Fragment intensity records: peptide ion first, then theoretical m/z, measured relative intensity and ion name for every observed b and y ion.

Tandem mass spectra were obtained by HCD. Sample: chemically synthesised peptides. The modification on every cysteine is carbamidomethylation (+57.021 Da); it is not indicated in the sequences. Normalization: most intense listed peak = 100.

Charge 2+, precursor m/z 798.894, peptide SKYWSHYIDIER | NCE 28
175.119 (25) y1
216.134 (33) b2
304.162 (7) y2
379.198 (30) b3
417.246 (43) y3
473.243 (14) y7²⁺
516.759 (9) y8²⁺
532.273 (17) y4
565.277 (16) b4
609.799 (18) y9²⁺
645.357 (17) y5
652.309 (14) b5
691.330 (100) y10²⁺
755.378 (11) y11²⁺
789.368 (31) b6
808.420 (45) y6
945.479 (48) y7
952.431 (13) b7
1032.511 (90) y8
1065.515 (12) b8
1180.542 (24) b9
1218.590 (57) y9
1381.654 (32) y10
1422.669 (8) b11

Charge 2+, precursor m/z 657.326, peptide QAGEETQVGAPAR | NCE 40
175.119 (93) y1
200.103 (24) b2
257.124 (15) b3
343.209 (40) y3
400.225 (24) y8²⁺
471.267 (100) y5
570.336 (49) y6
698.394 (22) y7
799.442 (65) y8
928.485 (31) y9
1114.549 (50) y11

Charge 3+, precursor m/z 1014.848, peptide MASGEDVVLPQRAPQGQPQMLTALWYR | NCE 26
175.119 (11) y1
203.085 (6) b2
290.117 (4) b3
338.182 (2) y2
476.181 (7) b5
591.208 (10) b6
637.346 (4) y4
639.837 (19) y10²⁺
690.276 (20) b7
708.383 (3) y5
789.345 (15) b8
809.430 (10) y6
844.932 (7) y14²⁺
880.451 (5) y15²⁺
882.939 (4) b17²⁺
902.429 (15) b9
922.515 (5) y7
958.502 (4) y16²⁺
1053.555 (6) y8
1071.057 (100) y18²⁺
1127.599 (41) y19²⁺
1177.134 (29) y20²⁺
1226.668 (9) y21²⁺
1278.666 (27) y10
1284.181 (6) y22²⁺
1354.678 (7) b13

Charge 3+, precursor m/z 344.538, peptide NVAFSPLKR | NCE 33
175.119 (45) y1
208.653 (1) y3²⁺
214.119 (9) b2
257.179 (68) y4²⁺
285.156 (1) b3
300.695 (63) y5²⁺
303.214 (54) y2
374.229 (13) y6²⁺
409.748 (10) y7²⁺
416.298 (34) y3
513.351 (100) y4
600.383 (95) y5
747.451 (18) y6
818.488 (3) y7

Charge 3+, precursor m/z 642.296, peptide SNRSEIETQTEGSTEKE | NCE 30
148.060 (40) y1
203.103 (11) y3²⁺
276.155 (36) y2
358.183 (8) b3
405.198 (10) y3
408.696 (25) b7²⁺
445.215 (14) b4
459.220 (20) b8²⁺
506.246 (16) y4
523.249 (14) b9²⁺
573.773 (19) b10²⁺
574.258 (64) b5
650.299 (72) y6
687.342 (73) b6
779.342 (48) y7
816.385 (100) b7
880.389 (80) y8
917.432 (39) b8
1008.448 (18) y9
1045.491 (24) b9
1109.496 (15) y10

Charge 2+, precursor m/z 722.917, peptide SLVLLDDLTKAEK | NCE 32
147.113 (10) y1
201.123 (99) b2
276.155 (4) y2
300.192 (100) b3
347.193 (9) y3
402.727 (1) y7²⁺
413.276 (28) b4
460.240 (3) y8²⁺
475.287 (11) y4
516.782 (15) y9²⁺
526.360 (4) b5
573.324 (29) y10²⁺
576.335 (14) y5
622.858 (37) y11²⁺
641.387 (1) b6
679.401 (4) y12²⁺
689.419 (14) y6
756.414 (2) b7
804.446 (24) y7
869.498 (1) b8
919.473 (82) y8
970.546 (2) b9
1032.557 (92) y9
1145.641 (76) y10
1169.678 (3) b11
1244.710 (24) y11
1298.720 (4) b12